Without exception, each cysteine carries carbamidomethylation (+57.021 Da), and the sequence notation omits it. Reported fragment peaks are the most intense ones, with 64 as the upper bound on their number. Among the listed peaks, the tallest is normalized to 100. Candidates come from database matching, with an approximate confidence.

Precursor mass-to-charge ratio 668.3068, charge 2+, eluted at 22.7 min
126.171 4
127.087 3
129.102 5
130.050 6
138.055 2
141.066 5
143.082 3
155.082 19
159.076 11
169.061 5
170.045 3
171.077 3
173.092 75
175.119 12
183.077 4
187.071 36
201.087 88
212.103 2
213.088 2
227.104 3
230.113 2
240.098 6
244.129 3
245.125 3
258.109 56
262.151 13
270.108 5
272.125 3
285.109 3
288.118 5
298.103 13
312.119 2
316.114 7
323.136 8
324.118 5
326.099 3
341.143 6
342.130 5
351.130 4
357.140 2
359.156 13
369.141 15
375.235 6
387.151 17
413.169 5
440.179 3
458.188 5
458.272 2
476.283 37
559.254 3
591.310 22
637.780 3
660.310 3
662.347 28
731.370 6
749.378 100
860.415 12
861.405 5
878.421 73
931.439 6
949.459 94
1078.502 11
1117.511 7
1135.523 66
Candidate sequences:
#1 AEGEAESADTISR	confident
Molecular formula: C52H86N16O25
Calculated mass: 1334.5950 Da
Precursor mass error: +3.0 ppm
Intensity explained: 88%
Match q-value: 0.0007
Observed mass: 1334.599 Da
Ions assigned: y1 at 175.119, y2 at 262.151, y3 at 375.235, y4 at 476.283, y5 at 591.310, y6 at 662.347, y7 at 749.378, y8 at 878.421, y9 at 949.459, y10 at 1078.502, y11 at 1135.523, b2 at 201.087, b3 at 258.109, b4 at 387.151, b5 at 458.188, y2-NH3 at 245.125, y4-H2O at 458.272, y7-H2O at 731.370, y8-H2O at 860.415, y11-H2O at 1117.511, y11-H2O²⁺ at 559.254, b2-H2O at 183.077, b3-H2O at 240.098, b4-H2O at 369.141, b5-H2O at 440.179, a2 at 173.092, a3 at 230.113, a4 at 359.156, SA-H2O internal at 141.066, SA internal at 159.076, EG-H2O internal at 169.061, EG internal at 187.071, AES-H2O internal at 270.108, AES internal at 288.118, EGE-H2O internal at 298.103, EGE internal at 316.114

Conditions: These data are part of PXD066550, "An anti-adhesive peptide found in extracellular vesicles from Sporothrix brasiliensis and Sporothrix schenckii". Organism of origin: Sporothrix sp. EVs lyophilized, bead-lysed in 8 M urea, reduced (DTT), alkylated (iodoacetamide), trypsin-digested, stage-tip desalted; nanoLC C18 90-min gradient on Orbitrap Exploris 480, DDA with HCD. Peptides were generated by digestion with trypsin. Fragment spectra were generated by HCD and measured on Orbitrap Exploris 480.